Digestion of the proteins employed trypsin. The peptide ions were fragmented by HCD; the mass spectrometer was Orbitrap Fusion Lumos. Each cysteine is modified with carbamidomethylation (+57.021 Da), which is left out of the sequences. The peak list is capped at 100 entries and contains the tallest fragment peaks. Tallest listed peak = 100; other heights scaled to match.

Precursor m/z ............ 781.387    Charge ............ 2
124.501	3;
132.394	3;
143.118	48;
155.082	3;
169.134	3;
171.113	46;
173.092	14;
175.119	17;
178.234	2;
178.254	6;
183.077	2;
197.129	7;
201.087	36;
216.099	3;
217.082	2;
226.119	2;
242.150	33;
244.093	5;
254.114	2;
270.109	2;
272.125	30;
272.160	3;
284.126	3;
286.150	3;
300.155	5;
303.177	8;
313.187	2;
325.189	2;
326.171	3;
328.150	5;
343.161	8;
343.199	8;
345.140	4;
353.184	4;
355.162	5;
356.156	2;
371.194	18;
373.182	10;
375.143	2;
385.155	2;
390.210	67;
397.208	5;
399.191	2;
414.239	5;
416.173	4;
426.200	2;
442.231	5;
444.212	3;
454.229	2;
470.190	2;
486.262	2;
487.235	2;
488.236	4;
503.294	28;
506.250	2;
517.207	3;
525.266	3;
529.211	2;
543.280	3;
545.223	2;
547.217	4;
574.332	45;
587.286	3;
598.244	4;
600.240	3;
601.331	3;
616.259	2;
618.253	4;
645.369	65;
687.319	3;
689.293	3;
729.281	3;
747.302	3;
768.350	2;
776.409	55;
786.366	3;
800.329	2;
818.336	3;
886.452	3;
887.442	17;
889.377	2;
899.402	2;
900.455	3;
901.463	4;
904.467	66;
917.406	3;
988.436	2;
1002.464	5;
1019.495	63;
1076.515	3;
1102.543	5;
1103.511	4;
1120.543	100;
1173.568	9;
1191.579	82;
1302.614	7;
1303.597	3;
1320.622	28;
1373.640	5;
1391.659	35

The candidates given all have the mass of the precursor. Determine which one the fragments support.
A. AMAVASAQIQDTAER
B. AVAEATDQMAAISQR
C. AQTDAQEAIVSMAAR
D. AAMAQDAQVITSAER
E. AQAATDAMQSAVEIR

B fits best.

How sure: firm
Fragment annotation: a2 143.118; internal-AT-18 155.082; b2 171.113; internal-AT 173.092; y1 175.119; internal-AE-18 183.077; internal-AE 201.087; internal-SQ 216.099; internal-TD 217.082; b3 242.150; internal-DQ 244.093; internal-AEA-18 254.114; internal-AEA 272.125; internal-AIS 272.160; y2-17 286.150; internal-VAE 300.155; y2 303.177; a4 343.199; internal-TDQ 345.140; b4-18 353.184; b4 371.194; y3-17 373.182; y3 390.210; b5 442.231; y4 503.294; b6-18 525.266; b6 543.280; y5 574.332; y11-18(2+) 587.286; y6 645.369; b8-18 768.350; y7 776.409; b8 786.366; y8-18 886.452; y8-17 887.442; y8 904.467; b9 917.406; b10 988.436; y9-17 1002.464; y9 1019.495; y10-17 1103.511; y10 1120.543; y11-18 1173.568; y11 1191.579; y12-18 1302.614; y12-17 1303.597; y12 1320.622; y13-18 1373.640; y13 1391.659